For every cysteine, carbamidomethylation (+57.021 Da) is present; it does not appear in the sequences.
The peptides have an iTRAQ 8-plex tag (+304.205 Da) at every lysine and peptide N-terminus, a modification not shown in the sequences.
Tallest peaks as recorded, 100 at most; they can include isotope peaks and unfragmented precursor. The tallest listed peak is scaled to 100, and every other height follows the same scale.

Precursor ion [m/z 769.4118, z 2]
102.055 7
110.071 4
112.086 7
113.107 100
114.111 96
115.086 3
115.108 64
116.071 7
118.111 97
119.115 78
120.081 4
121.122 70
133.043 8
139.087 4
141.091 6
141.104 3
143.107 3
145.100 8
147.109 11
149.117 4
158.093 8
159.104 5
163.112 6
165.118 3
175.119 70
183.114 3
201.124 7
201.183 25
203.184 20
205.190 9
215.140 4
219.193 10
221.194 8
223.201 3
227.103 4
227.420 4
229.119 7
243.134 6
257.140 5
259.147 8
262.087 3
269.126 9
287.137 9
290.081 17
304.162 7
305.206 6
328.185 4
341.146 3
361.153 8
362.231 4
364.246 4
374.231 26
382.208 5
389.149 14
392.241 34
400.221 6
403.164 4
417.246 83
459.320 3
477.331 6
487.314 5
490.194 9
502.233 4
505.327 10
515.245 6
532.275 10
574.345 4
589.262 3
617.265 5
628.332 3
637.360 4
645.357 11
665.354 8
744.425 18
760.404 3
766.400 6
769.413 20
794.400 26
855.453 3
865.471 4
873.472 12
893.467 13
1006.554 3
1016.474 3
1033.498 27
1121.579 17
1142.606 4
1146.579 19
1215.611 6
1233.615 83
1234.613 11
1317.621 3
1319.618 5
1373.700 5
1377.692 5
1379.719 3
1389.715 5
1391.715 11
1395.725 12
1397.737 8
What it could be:
- SICEVLDLER, 99%
Calculated mass: 1536.8124 Da | Precursor mass error: -2.2 ppm | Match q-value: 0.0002 | Order taken from the database: none
What each peak is:
mz,ion
113.107,reporter ion
118.111,reporter ion
114.111,reporter ion
417.246,y3
119.115,reporter ion
175.119,y1
121.122,reporter ion
115.108,reporter ion
392.241,b1
1033.498,y8
794.400,b4
769.413,parent^2
1146.579,y9
744.425,y6
290.081,int(CE)
1121.579,b7
389.149,int(CEV)
893.467,b5
873.472,y7
645.357,y5
532.275,y4
505.327,b2
287.137,y2-17
158.093,y1-17
133.043,immonium C(cam)
665.354,b3
201.124,int(EV-28)
304.162,y2
229.119,int(EV)
112.086,immonium R-17
102.055,immonium E
243.134,int(LE)
400.221,y3-17
515.245,y4-17
477.331,a2
487.314,b2-18
328.185,int(VLD)
502.233,int(ICEV)
637.360,a3
215.140,int(LE-28)
403.164,int(ICE)
865.471,a5
364.246,a1
1016.474,y8-17
628.332,y5-17
760.404,parent-18^2
262.087,int(CE-28)
855.453,y7-18
1006.554,b6

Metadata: This sample is of Capra hircus origin. Recorded for this sample: strain: Anhui white goat; material: ovary; itraq mix: prepubertal and pubertal ovaries. Digestion was done with trypsin. The peptides were measured on Q Exactive HF.